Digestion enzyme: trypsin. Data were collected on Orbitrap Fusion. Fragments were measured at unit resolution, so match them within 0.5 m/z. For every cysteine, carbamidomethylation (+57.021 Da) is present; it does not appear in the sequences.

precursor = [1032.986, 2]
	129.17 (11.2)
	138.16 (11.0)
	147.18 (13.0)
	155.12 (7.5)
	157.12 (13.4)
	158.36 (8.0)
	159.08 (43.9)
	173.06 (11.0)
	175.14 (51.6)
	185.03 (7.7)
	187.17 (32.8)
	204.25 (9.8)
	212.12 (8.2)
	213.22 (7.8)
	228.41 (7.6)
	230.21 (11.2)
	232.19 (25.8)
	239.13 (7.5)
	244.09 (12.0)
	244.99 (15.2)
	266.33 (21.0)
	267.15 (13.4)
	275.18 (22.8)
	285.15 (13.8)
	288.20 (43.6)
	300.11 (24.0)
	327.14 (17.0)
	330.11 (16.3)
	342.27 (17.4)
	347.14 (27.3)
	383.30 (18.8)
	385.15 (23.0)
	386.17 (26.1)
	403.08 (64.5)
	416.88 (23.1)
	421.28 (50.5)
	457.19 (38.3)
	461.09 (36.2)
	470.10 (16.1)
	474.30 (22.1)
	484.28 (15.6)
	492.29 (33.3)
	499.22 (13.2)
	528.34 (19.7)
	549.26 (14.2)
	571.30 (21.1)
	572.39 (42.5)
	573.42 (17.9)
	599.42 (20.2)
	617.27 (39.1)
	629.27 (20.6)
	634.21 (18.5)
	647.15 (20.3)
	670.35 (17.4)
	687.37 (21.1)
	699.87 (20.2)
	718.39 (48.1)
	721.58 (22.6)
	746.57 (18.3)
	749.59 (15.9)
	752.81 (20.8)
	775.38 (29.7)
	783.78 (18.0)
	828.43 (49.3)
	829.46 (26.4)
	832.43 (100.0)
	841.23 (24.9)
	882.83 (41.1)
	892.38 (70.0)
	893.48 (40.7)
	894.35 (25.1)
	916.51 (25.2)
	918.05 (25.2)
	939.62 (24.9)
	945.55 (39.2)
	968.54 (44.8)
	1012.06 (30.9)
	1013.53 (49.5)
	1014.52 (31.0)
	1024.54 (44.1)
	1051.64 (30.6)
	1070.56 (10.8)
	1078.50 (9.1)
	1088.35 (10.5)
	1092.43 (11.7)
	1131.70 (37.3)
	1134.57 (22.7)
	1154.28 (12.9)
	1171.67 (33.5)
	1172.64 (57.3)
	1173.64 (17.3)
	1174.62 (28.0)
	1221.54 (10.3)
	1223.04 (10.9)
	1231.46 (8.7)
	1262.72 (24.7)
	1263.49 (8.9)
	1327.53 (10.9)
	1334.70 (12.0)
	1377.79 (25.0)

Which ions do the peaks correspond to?
147.18 y1 +K, 421.28 y3 +HH, 492.29 y4 +A, 718.39 y6 +PE, 775.38 y7 +G, 832.43 y8 +G, 945.55 y9 +L, 1131.70 y11 +VS, 1262.72 y12 +M, 1377.79 y13 +D, 187.17 b2 +SV, 288.20 b3 +T, 474.30 b5 +GE, 129.17 y1-H2O, 327.14 b4-H2O, 571.30 b6-H2O, 670.35 b7-H2O, 916.51 b9-H2O, 159.08 a2

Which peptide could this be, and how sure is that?
SVTGEDVDMVSLGGPEAHHK (confident)

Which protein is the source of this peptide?
Propionyl-CoA carboxylase beta chain (MSMEG_4329, A0R0B6), residues 167 to 186.

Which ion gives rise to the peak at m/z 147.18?
Peak at m/z 147.18, assigned y1: the last residue (K), charge 1+.